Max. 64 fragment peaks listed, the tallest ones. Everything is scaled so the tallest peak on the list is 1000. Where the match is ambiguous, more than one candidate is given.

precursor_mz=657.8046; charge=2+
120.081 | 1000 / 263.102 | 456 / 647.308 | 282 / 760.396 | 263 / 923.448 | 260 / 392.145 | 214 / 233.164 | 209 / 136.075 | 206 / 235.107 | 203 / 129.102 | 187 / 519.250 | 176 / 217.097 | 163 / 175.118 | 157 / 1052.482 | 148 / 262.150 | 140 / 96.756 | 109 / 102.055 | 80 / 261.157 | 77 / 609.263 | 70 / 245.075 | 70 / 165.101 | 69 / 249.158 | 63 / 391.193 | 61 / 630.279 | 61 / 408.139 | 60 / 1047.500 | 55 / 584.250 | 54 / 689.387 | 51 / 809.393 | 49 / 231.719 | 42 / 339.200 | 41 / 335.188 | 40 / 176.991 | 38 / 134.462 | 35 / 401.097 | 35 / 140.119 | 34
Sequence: FDEYIQQESR, 99%
Formula: C57H83N15O21
Bond coverage: 8 of 9
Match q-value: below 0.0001
Source protein: Septin (TRIADDRAFT_55770, B3RVT7)
Annotated peaks:
120.081 → Imm-F
263.102 → b2
647.308 → y5
760.396 → y6
923.448 → y7
392.145 → b3
136.075 → Imm-Y
235.107 → a2
519.250 → y4
175.118 → y1
262.150 → y2
102.055 → Imm-E
245.075 → internal DE
391.193 → y3
630.279 → y5-NH3
408.139 → internal DEY

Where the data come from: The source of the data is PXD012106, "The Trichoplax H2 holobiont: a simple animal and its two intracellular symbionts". The biological source of the sample is Trichoplax sp. H2. FASP digestion of pooled Trichoplax (10 or 30 animals), 0.8-3 ug peptide, nanoLC 75 cm C18 column with 460 min gradient, Q Exactive Plus. Sample conditions: material: whole animals. Proteolysis: trypsin. Frag. method: HCD.